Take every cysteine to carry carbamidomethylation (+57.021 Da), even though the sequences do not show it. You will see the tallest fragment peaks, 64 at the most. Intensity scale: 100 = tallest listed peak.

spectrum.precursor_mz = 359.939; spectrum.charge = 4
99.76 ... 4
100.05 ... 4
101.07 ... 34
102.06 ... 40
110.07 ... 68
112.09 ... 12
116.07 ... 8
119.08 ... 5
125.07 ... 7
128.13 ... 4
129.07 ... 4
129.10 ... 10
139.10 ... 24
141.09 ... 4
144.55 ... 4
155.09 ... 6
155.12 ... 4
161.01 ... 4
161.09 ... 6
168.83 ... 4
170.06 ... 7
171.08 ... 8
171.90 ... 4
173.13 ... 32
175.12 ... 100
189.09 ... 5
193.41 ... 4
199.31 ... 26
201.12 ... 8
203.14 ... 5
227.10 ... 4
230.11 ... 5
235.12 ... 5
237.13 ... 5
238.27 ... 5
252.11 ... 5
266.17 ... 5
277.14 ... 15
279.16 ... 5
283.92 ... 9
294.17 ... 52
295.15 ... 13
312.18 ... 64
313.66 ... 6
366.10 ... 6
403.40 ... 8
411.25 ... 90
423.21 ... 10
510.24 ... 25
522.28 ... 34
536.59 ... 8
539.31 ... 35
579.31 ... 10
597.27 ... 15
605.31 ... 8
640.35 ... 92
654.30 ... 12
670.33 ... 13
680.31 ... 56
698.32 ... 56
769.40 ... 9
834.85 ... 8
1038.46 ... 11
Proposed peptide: RHESSTVTQVHR
Estimated probability: 99%
Molecular formula: C58H97N23O20; Precursor neutral mass: 1435.727 Da; Residues the ladder does not order: R1-H2
Annotation: 101.07 imm Q, 102.06 imm E, 110.07 imm H, 112.09 imm R-17, 161.09 ST-28 internal, 171.08 ST-18 internal, 173.13 TV-28 internal, 175.12 y1, 189.09 ST internal, 201.12 TV internal, 230.11 TQ internal, 237.13 VH internal, 266.17 a2, 277.14 b2-17, 294.17 b2, 295.15 y2-17, 312.18 y2, 411.25 y3, 423.21 b3, 510.24 b4, 522.28 y4-17, 539.31 y4, 597.27 b5, 640.35 y5, 670.33 a6, 680.31 b6-18, 698.32 b6

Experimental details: The sample material stems from Schistosoma mansoni. Recorded for this sample: material: esophageal fragment; time: adult, 45 days after mouse infection. The digestion used trypsin.